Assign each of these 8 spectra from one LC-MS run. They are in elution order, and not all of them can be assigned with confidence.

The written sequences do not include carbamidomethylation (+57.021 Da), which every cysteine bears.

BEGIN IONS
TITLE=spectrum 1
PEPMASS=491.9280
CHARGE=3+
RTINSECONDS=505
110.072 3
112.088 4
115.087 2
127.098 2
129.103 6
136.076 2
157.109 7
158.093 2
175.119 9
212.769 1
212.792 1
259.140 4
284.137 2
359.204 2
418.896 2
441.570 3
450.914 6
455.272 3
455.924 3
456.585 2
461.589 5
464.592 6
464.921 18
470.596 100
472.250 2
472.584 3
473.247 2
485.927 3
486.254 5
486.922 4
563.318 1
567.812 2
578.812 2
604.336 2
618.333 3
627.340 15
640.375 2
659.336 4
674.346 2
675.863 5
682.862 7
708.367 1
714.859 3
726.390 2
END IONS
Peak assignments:
- 175.12: y1 +R
- 659.34: y12 2+
- 157.11: y1-H2O
- 158.09: y1-NH3
- 259.14: y2-NH3
- 359.20: y3-CH4SO
- 473.25: y5-CH4SO
- 627.34: y12-CH4SO 2+
- 470.60: precursor-CH4SO 3+
- 485.93: precursor-H2O 3+
- 486.25: precursor-NH3 3+
- 112.09: Imm-R-NH3
Suggested sequence: RPAQSVNR[+28.0313]GGM[+15.9949]TR, doubtful; alternatively RP[+15.9949]AQSVNR[+28.0313]GGMTR, doubtful
Localization is not certain.

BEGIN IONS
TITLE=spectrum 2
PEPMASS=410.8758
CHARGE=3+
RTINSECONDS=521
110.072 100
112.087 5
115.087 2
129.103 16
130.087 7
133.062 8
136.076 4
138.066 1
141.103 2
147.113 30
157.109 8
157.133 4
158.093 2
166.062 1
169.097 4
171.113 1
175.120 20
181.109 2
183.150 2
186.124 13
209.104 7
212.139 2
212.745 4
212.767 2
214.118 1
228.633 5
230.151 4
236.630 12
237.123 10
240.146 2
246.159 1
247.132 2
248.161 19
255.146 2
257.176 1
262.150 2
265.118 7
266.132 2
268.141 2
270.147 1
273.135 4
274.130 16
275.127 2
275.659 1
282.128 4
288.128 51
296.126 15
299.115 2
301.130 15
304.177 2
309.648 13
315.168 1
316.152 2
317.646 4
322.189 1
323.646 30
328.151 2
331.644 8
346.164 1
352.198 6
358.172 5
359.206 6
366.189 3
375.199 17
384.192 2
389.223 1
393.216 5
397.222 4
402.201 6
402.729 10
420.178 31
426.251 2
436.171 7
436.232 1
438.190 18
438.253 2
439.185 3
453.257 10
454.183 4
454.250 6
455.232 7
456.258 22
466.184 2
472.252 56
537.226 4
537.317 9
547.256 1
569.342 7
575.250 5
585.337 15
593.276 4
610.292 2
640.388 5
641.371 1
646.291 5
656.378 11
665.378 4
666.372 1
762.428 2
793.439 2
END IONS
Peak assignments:
- 175.12: y1 +R
- 262.15: y2 +S
- 375.20: y3 +P[+15.9949]
- 472.25: y4 +P
- 236.63: y4 2+
- 585.34: y5 +L
- 656.38: y6 +A
- 793.44: y7 +H
- 397.22: y7 2+
- 301.13: b2 +HY
- 438.19: b3 +H
- 575.25: b4 +H
- 288.13: b4 2+
- 646.29: b5 +A
- 323.65: b5 2+
- 157.11: y1-H2O
- 158.09: y1-NH3
- 358.17: y3-NH3
- 420.18: b3-H2O
- 273.14: a2
- 547.26: a4
- 181.11: internal HA-CO
- 209.10: internal HA
- 247.13: internal HH-CO
- 275.13: internal HH
- 322.19: internal HAL
- 346.16: internal HHA
- 110.07: Imm-H
- 112.09: Imm-R-NH3
- 136.08: Imm-Y
Suggested sequence: HYHHALPP[+15.9949]SR, leaning; alternatively HYHHALP[+15.9949]PSR, doubtful
Localization is not certain.

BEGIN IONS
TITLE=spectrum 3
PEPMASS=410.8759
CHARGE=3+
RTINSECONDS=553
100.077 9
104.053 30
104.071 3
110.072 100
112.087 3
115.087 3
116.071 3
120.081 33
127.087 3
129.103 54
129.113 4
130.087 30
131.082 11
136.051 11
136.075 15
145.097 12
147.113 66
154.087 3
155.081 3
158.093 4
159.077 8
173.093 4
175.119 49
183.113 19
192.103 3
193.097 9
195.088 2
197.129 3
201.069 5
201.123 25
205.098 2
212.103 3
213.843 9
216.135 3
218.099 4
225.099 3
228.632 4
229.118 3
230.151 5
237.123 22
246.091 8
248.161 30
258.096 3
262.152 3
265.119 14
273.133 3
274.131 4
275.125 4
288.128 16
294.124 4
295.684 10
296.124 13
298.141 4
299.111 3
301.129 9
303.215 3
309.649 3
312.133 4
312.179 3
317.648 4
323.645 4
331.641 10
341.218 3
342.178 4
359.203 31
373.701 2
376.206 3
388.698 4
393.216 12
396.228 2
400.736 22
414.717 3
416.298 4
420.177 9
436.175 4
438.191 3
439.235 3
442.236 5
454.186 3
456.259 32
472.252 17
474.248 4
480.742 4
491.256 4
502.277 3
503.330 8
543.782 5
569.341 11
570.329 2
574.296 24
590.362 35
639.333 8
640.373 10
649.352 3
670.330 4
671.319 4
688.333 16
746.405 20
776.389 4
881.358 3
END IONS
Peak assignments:
- 175.12: y1 +R
- 262.15: y2 +S
- 359.20: y3 +P
- 456.26: y4 +P
- 228.63: y4 2+
- 569.34: y5 +L
- 640.37: y6 +A
- 301.13: b2 +HY
- 438.19: b3 +H
- 296.12: b4 2+ +H[+15.9949]
- 331.64: b5 2+ +A
- 158.09: y1-NH3
- 342.18: y3-NH3
- 439.24: y4-NH3
- 312.18: y6-NH3 2+
- 420.18: b3-H2O
- 273.13: a2
- 454.19: internal YHH[+15.9949]
- 110.07: Imm-H
- 112.09: Imm-R-NH3
- 129.11: Imm-R
- 136.08: Imm-Y
Suggested sequence: HYHH[+15.9949]ALPPSR, tentative; alternatively HYH[+15.9949]HALPPSR, doubtful
Localization is not certain.

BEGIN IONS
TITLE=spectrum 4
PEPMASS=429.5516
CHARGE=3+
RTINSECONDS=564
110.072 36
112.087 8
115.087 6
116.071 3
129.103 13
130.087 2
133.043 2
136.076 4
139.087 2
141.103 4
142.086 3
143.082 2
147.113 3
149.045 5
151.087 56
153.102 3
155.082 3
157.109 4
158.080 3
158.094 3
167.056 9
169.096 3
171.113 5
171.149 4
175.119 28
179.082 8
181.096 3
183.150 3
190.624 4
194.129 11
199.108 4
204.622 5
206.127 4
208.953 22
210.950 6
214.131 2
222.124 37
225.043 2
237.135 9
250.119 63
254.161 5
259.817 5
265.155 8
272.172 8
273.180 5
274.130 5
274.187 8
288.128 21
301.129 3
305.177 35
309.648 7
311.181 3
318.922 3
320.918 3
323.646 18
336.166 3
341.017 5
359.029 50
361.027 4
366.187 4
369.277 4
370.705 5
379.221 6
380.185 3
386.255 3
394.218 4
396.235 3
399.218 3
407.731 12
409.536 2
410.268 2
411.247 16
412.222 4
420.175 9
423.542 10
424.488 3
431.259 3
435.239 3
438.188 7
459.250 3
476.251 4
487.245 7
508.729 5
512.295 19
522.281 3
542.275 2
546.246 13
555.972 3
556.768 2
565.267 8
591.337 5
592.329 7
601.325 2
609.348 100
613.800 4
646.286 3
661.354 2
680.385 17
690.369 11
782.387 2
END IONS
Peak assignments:
- 175.12: y1 +R
- 546.25: y4 +PNC
- 508.73: y8 2+
- 565.27: y9 2+ +I
- 487.25: b4
- 370.71: b6 2+ +PR
- 476.25: b8 2+ +PN
- 157.11: y1-H2O
- 158.09: y1-NH3
- 459.25: a4
- 423.54: precursor-NH3 3+
- 112.09: Imm-R-NH3
- 133.04: Imm-C(cam)
Suggested sequence: RIGCPRPNCR at M+1, fairly confident

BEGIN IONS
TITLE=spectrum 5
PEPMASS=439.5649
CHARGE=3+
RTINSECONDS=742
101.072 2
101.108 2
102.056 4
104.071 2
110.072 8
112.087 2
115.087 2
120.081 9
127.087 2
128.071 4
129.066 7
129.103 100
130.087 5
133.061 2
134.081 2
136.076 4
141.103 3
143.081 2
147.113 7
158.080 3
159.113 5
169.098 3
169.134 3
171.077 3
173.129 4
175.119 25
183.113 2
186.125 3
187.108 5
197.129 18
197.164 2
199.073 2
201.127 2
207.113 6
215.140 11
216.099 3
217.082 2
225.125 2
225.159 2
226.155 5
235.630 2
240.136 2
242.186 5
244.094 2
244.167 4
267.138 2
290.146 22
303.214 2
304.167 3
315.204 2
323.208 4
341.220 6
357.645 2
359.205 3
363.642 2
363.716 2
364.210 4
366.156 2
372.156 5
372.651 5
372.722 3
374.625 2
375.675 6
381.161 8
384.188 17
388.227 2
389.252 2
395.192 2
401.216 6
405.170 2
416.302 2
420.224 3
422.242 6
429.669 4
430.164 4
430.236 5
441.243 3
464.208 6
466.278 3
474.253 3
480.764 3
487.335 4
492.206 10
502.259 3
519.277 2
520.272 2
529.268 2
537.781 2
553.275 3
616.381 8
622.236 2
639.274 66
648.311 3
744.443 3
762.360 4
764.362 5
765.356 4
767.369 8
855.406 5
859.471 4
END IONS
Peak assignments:
- 175.12: y1 +R
- 303.21: y2 +K
- 416.30: y3 +L
- 487.34: y4 +A
- 244.17: y4 2+
- 616.38: y5 +E
- 744.44: y6 +Q
- 372.72: y6 2+
- 859.47: y7 +N[+0.9840]
- 430.24: y7 2+
- 480.76: y8 2+ +T
- 537.78: y9 2+ +N
- 363.72: y6-H2O 2+
- 364.21: y6-NH3 2+
- 529.27: y9-NH3 2+
- 225.13: b2-H2O
- 102.06: a1
- 215.14: a2
- 101.07: Imm-Q
- 101.11: Imm-K
- 112.09: Imm-R-NH3
Suggested sequence: EINTN[+0.9840]QEALKR, confident

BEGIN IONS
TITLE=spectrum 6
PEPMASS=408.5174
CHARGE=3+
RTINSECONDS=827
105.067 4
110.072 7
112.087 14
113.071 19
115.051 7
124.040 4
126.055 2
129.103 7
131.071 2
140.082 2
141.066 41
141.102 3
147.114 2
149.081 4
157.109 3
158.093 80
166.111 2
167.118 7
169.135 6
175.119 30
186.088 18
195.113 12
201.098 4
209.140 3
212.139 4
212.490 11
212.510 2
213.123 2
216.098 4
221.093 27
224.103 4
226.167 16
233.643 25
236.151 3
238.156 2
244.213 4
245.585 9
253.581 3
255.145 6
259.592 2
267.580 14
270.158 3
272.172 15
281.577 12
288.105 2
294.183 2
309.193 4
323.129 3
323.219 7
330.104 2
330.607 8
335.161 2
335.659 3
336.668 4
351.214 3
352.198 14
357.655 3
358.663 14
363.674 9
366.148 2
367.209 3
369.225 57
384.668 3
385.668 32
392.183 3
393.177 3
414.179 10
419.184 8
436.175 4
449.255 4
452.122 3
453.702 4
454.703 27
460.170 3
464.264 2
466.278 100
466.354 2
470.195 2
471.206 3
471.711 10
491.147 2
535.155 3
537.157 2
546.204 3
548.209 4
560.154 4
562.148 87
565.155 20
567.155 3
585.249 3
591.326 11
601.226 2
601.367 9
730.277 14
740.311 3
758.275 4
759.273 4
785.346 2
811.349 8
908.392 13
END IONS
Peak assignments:
- 175.12: y1 +R
- 272.17: y2 +P
- 369.23: y3 +P
- 466.28: y4 +P
- 233.64: y4 2+
- 471.21: y8 2+
- 186.09: b2 +NA
- 562.15: b5 +PPE[+52.9115]
- 758.28: b7 +PV
- 157.11: y1-H2O
- 351.21: y3-H2O
- 352.20: y3-NH3
- 449.26: y4-NH3
- 158.09: a2
- 255.15: a3
- 730.28: a7
- 167.12: internal PP-CO
- 195.11: internal PP
- 294.18: internal PVP
- 112.09: Imm-R-NH3
Suggested sequence: NAPPEPVPPPR with an iron(III) ion in place of three protons (+52.911 Da); the site is not settled, fairly confident

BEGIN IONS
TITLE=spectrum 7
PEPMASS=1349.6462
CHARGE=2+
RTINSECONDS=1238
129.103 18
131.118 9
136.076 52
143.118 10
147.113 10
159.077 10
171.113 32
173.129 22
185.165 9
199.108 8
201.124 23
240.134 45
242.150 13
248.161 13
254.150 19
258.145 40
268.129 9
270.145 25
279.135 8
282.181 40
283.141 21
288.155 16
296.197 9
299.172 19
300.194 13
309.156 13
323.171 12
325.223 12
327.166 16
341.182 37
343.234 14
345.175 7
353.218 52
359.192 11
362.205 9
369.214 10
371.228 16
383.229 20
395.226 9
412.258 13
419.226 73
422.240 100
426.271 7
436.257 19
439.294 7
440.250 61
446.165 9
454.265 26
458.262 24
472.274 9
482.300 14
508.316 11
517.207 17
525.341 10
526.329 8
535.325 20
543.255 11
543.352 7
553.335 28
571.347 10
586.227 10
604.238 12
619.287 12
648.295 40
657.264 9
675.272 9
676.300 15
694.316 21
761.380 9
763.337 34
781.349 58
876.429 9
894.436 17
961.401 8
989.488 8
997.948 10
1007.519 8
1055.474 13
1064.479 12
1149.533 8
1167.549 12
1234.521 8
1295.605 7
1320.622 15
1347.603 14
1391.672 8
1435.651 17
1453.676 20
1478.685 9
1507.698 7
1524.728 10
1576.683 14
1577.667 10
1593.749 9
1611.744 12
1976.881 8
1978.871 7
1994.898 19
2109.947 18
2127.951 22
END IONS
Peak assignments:
- 147.11: y1 +K
- 248.16: y2 +T
- 362.21: y3 +N
- 419.23: y4 +G
- 694.32: y6 +GW[+31.9898]
- 781.35: y7 +S
- 894.44: y8 +I
- 1007.52: y9 +L
- 1167.55: y10 +C
- 1295.61: y11 +Q
- 1453.68: y13 +GT
- 1611.74: y15 +SA
- 2127.95: y20
- 1064.48: y20 2+
- 171.11: b2 +VA
- 258.15: b3 +S
- 371.23: b4 +I
- 458.26: b5 +S
- 571.35: b6 +L
- 129.10: y1-H2O
- 345.18: y3-NH3
- 619.29: y5-H2O
- 676.30: y6-H2O
- 763.34: y7-H2O
- 876.43: y8-H2O
- 1149.53: y10-H2O
- 1507.70: y14-NH3
- 1593.75: y15-H2O
- 2109.95: y20-H2O
- 1055.47: y20-H2O 2+
- 240.13: b3-H2O
- 353.22: b4-H2O
- 440.25: b5-H2O
- 553.34: b6-H2O
- 143.12: a2
- 343.23: a4
- 543.35: a6
- 159.08: internal AS
- 173.13: internal SI-CO
- 199.11: internal PT
- 201.12: internal SI
- 270.15: internal SIS-H2O
- 288.16: internal SIS
- 359.19: internal ASIS
- 517.21: internal PTSCA
- 604.24: internal PTSCAS
Suggested sequence: VASISLPTSCASAGTQCLISGW[+31.9898]GNTK, fairly confident

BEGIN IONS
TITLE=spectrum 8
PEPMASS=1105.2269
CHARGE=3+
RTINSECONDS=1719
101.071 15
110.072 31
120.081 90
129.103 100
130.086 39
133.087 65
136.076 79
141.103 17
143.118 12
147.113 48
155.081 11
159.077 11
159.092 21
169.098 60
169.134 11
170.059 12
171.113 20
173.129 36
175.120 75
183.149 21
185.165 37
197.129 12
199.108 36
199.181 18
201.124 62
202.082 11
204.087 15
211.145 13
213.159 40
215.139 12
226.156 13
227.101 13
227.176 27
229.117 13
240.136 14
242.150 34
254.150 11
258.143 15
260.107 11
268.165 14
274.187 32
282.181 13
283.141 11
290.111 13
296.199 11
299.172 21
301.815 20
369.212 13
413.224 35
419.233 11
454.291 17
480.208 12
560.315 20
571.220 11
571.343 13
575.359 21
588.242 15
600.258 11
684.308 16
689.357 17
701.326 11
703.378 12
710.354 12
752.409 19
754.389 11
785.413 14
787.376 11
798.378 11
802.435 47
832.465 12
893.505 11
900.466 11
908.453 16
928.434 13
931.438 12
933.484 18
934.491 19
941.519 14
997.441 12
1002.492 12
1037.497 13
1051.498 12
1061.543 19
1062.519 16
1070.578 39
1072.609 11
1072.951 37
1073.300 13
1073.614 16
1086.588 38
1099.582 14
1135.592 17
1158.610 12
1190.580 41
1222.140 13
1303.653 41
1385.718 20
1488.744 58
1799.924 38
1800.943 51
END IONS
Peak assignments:
- 175.12: y1 +R
- 274.19: y2 +V
- 560.32: y5 +NTA
- 689.36: y6 +E
- 802.44: y7 +L
- 933.48: y8 +M
- 1061.54: y9 +Q
- 1190.58: y10 +E
- 1303.65: y11 +L
- 1488.74: y13 +GQ
- 1799.92: y16 +PTL
- 900.47: y16 2+
- 588.24: b5
- 701.33: b6 +L
- 785.41: y7-NH3
- 571.22: b5-NH3
- 684.31: b6-NH3
- 101.07: a1
- 299.17: internal LGQ
- 369.21: internal PTLG
- 934.49: y8 M+1
- 1800.94: y16 M+1
Suggested sequence: QADCILIVGLGDQEPTLGQLEQMLENTAVR at M+2, fairly confident

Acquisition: The study's record names Homo sapiens and Mus musculus. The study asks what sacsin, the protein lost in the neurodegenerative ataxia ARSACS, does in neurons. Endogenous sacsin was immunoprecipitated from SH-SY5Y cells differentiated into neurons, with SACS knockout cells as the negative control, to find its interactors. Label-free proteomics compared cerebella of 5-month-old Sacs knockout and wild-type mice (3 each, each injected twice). Mouse cerebellum lysed in 8 M urea, in-solution trypsin digestion, label-free nLC-ESI-MS/MS on Orbitrap Exploris 480; sacsin immunoprecipitation eluates from differentiated SH-SY5Y cells analysed on Q Exactive HF. Experimental condition: strain: SH-SY5Y; material: SH-SY5Y cells differentiated into neurons; genotype: SACS knockout; treatment: anti-sacsin immunoprecipitation; extract: sacsin immunoprecipitation eluate; method: Q Exactive HF. Proteolysis: trypsin. Fragment ions were generated by HCD.